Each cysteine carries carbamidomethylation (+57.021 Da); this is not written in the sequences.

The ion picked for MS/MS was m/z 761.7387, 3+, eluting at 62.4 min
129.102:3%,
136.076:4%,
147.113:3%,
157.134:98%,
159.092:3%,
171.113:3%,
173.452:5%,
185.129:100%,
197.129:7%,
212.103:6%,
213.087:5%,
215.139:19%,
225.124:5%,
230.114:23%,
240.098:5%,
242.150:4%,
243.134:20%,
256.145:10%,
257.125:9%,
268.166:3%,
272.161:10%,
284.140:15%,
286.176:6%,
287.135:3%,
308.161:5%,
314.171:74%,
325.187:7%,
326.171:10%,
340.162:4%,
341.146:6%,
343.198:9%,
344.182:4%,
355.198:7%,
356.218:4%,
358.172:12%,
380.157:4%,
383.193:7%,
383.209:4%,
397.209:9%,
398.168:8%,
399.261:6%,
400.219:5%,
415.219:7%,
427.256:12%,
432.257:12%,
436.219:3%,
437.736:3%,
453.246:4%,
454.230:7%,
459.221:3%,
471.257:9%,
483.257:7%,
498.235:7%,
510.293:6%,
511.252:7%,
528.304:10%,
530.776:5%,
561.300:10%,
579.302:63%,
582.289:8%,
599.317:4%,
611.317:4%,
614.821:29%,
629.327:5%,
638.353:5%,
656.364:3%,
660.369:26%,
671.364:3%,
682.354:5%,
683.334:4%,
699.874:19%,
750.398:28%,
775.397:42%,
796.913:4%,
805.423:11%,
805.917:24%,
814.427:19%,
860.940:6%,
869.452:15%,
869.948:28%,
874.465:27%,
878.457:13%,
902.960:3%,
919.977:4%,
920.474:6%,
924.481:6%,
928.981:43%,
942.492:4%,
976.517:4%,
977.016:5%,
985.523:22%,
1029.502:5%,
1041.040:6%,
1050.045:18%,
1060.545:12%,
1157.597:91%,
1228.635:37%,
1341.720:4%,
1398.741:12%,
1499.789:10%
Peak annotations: 185.129 (b2); 157.134 (a2); 1157.597 (y9); 314.171 (b3); 579.302 (y9^2); 928.981 (y16^2); 775.397 (y6); 1228.635 (y10); 614.821 (y10^2); 750.398 (y13^2); 869.948 (y15-NH3^2); 874.465 (y7); 660.369 (y5); 805.917 (y14-NH3^2); 230.114 (internal TQ); 985.523 (y17^2); 243.134 (internal LE); 814.427 (y14^2); 699.874 (y12^2); 215.139 (internal LT); 1050.045 (y18^2); 284.140 (internal PW); 869.452 (y15-H2O^2); 878.457 (y15^2); 1060.545 (y8); 427.256 (b4); 1398.741 (y12); 432.257 (y3); 358.172 (internal TQQ); 805.423 (y14-H2O^2); 561.300 (y4); 256.145 (internal PW-CO); 326.171 (internal ELT-H2O); 1499.789 (y13); 528.304 (b5); 272.161 (internal TGI); 343.198 (internal LTQ); 471.257 (internal LTQQ); 257.125 (internal QQ); 498.235 (internal PWVD); 197.129 (internal LT-H2O); 325.187 (internal LTQ-H2O); 924.481 (b9-H2O); 212.103 (internal TQ-H2O); 286.176 (a3); 1041.040 (y18-H2O^2); 510.293 (b5-H2O); 399.261 (a4); 920.474 (y16-NH3^2); 977.016 (y17-NH3^2); 530.776 (y8^2); 638.353 (b6-H2O); 225.124 (internal LE-H2O); 400.219 (internal QTGI); 919.977 (y16-H2O^2); 344.182 (internal ELT); 942.492 (b9); 356.218 (internal LEL); 1341.720 (y11); 383.209 (internal PWV); 242.150 (internal GIA); 340.162 (internal TQQ-H2O); 976.517 (y17-H2O^2); 129.102 (y1-H2O); 159.092 (Imm-W); 287.135 (internal QTG); 147.113 (y1); 656.364 (b6); 171.113 (internal GI); 437.736 (y7^2); 671.364 (y11^2); 459.221 (internal TQQT)
ID: ALELTQQTGIAPWVDVEREK (prob. 99%)
Modified residues: none | Molecular formula: C101H163N27O33 | Error: +1.6 ppm | Share of listed intensity explained: 89% | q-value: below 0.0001 | Protein's organism: Sulfurospirillum multivorans | Precursor neutral mass: 2282.194 Da

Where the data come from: Species in the dataset: Sulfurospirillum multivorans and Sulfurospirillum cavolei NBRC 109482. Sample details: material: cells; extract: crude extract, short SDS gel cleanup. The peptides result from digestion with trypsin. Setup: Orbitrap Fusion, HCD.